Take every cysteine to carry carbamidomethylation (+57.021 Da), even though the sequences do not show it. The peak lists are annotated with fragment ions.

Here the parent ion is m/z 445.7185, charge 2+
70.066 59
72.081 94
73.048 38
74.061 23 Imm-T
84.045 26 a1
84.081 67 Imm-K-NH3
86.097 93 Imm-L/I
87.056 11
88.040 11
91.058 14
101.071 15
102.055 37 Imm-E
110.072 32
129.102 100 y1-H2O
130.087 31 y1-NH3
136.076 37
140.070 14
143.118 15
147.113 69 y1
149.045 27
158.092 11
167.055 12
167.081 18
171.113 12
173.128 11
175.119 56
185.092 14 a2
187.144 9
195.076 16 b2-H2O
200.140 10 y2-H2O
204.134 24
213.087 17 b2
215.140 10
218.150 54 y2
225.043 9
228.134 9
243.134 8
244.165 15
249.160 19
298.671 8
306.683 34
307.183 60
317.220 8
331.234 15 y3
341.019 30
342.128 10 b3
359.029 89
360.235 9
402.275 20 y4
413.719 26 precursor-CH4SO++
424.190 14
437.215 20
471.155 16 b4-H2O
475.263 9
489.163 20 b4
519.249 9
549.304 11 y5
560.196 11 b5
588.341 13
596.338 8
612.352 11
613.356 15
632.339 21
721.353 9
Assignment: [-18.0106]-ETEM[+15.9949]ALAK (0.70)
Precursor neutral mass: 889.422 Da

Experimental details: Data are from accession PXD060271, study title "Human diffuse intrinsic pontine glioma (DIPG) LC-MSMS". Sample: Homo sapiens. Digest: trypsin. The measurements used Q Exactive HF as the mass spectrometer and HCD for fragmentation.